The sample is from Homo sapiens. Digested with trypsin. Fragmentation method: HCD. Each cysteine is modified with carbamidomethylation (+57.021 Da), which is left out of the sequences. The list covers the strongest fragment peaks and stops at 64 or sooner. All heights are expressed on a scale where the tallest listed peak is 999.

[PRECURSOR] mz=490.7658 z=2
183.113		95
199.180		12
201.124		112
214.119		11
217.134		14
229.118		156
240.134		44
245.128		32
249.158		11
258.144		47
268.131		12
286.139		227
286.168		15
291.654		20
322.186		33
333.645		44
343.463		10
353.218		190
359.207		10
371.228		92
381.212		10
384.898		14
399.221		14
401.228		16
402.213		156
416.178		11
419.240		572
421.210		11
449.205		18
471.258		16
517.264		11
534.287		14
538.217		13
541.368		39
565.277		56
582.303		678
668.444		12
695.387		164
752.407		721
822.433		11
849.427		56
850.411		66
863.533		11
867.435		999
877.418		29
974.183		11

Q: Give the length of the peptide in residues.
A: Its length is 8 residues.

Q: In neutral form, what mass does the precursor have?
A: The value is 979.517 Da, the product of (m/z − 1.00728) and 2.

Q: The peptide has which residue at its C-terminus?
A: R (arginine).

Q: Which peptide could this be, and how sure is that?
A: {"LN(+0.98)GLYPFR": "99%"}

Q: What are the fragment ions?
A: 201.124 = a2; 217.134 = int PF-CO; 229.118 = b2; 245.128 = int PF; 258.144 = a3; 268.131 = b3-H2O; 286.139 = b3; 291.654 = y4^2; 322.186 = y2; 371.228 = a4; 381.212 = b4-H2O; 399.221 = b4; 401.228 = y3-H2O; 402.213 = y3-NH3; 419.240 = y3; 449.205 = int N(+0.98)GLY; 565.277 = y4-NH3; 582.303 = y4; 695.387 = y5; 752.407 = y6; 850.411 = y7-NH3; 867.435 = y7

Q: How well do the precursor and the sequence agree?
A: The theoretical value, m/z 490.7636, yields a relative error of +4.4 ppm.

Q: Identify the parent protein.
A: Plasminogen activator inhibitor 2 (SERPINB2, P05120), residues 216 to 223.

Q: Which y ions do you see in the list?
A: y2, y3, y4, y5, y6 and y7.

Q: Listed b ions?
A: b2, b3 and b4.